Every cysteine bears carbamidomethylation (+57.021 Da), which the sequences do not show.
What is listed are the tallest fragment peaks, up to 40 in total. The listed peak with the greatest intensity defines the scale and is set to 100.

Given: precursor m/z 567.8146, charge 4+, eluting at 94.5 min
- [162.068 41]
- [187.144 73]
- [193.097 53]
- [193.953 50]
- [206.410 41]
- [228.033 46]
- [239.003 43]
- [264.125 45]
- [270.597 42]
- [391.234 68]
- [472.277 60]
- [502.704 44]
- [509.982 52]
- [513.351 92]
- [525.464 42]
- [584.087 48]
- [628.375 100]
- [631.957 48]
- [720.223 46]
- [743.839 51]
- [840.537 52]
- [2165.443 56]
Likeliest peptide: GYTLVSGGTENHLVLVDLRPK (possible)
Observed mass: 2267.229 Da
Annotated peaks:
628.375,y(5)
513.351,y(4)
193.097,a(2)
840.537,y(7)

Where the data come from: Species sampled: Sparus aurata. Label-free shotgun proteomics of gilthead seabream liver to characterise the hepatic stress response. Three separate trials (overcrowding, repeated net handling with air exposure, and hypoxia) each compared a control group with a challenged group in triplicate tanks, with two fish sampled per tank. Recorded for this sample: material: liver; trial: overcrowding; time: 54 days. Enzyme used for proteolysis: trypsin. Analysis was carried out on Q Exactive.